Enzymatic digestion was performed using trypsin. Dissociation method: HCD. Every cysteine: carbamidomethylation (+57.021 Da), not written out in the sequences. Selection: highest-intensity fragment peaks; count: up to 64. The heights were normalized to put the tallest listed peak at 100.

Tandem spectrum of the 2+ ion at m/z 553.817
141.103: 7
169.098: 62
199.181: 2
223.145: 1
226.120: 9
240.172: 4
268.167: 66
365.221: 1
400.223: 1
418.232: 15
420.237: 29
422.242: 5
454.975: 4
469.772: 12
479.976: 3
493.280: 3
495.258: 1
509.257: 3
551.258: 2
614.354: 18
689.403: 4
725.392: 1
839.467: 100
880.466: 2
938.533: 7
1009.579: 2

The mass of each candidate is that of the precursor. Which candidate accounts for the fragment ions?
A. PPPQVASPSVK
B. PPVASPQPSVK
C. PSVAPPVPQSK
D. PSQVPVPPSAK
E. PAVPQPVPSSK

Candidate E.

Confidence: 0.99
Fragment ions: 839.467 -> y8, 268.167 -> b3, 169.098 -> b2, 420.237 -> y8^2, 614.354 -> y6, 418.232 -> y4, 469.772 -> y9^2, 226.120 -> internal PQ, 141.103 -> a2, 938.533 -> y9, 422.242 -> internal VPQP, 689.403 -> b7, 240.172 -> a3, 493.280 -> b5, 1009.579 -> y10, 365.221 -> b4, 725.392 -> y7-17, 400.223 -> y4-18